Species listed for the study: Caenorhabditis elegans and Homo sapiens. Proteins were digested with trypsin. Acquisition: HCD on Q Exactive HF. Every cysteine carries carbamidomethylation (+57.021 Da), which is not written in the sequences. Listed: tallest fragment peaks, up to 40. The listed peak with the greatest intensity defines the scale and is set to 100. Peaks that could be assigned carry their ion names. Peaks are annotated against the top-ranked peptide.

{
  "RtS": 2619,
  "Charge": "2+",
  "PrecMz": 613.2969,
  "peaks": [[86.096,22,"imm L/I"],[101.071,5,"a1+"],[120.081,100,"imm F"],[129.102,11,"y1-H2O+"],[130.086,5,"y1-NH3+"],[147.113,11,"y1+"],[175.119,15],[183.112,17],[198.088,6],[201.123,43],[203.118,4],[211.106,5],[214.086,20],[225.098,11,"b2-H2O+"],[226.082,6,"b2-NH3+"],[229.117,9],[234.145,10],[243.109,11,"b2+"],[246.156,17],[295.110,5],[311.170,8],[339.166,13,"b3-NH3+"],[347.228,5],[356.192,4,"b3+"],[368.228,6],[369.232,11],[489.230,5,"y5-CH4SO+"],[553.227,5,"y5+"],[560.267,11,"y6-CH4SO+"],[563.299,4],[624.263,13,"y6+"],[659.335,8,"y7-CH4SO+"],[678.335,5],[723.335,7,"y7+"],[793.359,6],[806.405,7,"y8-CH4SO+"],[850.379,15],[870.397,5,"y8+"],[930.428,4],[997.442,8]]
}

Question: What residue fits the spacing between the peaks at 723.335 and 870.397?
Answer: Here the gap is 147.062, a match for phenylalanine (F) with its residue mass of 147.068.

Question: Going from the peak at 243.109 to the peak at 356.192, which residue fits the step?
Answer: Gap of 113.083 observed, consistent with residue mass 113.084 for leucine or isoleucine (L/I).

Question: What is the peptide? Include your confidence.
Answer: QNLFVAGM[Oxidation]SDK (prob. 99%)